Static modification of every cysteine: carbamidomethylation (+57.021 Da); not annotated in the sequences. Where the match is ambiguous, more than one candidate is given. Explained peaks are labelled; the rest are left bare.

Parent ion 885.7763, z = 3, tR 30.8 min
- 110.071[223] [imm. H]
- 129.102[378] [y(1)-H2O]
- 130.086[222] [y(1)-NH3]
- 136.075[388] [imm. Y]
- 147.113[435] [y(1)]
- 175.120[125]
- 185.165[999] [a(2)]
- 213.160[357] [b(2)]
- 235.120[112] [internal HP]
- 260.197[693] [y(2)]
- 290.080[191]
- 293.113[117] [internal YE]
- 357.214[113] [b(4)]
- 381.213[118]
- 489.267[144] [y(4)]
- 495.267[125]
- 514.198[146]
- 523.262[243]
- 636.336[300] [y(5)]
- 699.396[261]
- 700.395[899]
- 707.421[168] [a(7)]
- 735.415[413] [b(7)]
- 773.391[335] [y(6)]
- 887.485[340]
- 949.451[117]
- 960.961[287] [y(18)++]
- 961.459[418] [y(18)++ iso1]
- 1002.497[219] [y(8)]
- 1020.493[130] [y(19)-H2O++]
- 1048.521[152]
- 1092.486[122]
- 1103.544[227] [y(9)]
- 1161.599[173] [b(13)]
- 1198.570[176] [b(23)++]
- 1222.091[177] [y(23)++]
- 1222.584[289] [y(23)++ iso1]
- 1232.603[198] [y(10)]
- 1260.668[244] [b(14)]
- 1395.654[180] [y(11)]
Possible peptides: {"LVSGIQHPGSAGGVYETTQHFNDIK": "99%"}
Modifications: none; Formula: C117H179N33O38; Calculated monoisotopic mass: 2654.3089 Da; Precursor mass error: -0.7 ppm; Cleavages seen: 13 of 24; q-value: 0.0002

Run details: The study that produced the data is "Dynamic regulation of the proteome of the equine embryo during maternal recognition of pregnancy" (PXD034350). Sample from Equus caballus. Recorded for this sample: material: embryo (conceptus). Protease: trypsin. MS instrument: Q Exactive HF | fragmentation: HCD.